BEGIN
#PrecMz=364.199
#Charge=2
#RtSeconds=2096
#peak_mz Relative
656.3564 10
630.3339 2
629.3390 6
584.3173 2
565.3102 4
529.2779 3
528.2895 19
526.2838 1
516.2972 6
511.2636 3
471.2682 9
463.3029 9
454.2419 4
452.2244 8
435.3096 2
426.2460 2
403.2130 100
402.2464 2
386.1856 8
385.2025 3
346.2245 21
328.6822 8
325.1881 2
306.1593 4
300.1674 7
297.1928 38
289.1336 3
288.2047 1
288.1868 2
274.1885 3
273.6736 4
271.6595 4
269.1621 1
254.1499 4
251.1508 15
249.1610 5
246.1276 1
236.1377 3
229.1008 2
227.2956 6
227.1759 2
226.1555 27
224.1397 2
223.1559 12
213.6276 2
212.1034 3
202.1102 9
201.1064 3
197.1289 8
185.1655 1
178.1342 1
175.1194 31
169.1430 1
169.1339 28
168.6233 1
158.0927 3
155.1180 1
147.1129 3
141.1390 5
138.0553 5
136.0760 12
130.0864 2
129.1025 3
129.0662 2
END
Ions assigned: 175.1194 is y1+ +R, 306.1593 is y2+ +M, 403.2130 is y3+ +P, 516.2972 is y4+ +I, 300.1674 is y5++ +T(-h2o), 656.3564 is y6+ +G, 328.6822 is y6++, 129.0662 is b2+ +AG, 212.1034 is b3+ +T(-h2o), 325.1881 is b4+ +I, 158.0927 is y1-NH3+, 289.1336 is y2-NH3+, 385.2025 is y3-H2O+, 386.1856 is y3-NH3+, 297.1928 is a4+, 236.1377 is int GT(-h2o)I-H2O, 254.1499 is int GT(-h2o)I
Best candidate: AGT(-h2o)IPMR (90%)
Modified residues: dehydration on T3
Elemental formula: C31H54N10O8S
Calculated monoisotopic mass: 726.3847 Da
Explained intensity: 47%
Bonds covered: 6 of 6
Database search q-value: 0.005

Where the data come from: The sample originates from Arabidopsis thaliana. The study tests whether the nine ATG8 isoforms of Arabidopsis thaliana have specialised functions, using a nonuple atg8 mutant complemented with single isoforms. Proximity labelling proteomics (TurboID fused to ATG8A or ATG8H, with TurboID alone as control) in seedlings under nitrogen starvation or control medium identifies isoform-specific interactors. Experimental condition: strain: Col-0; material: seedlings, 7-day-old; extract: streptavidin pull-down of biotinylated proteins, on-bead trypsin digest. Protein cleavage by trypsin. The peptide ions were fragmented by HCD; the mass spectrometer was Orbitrap Exploris 480.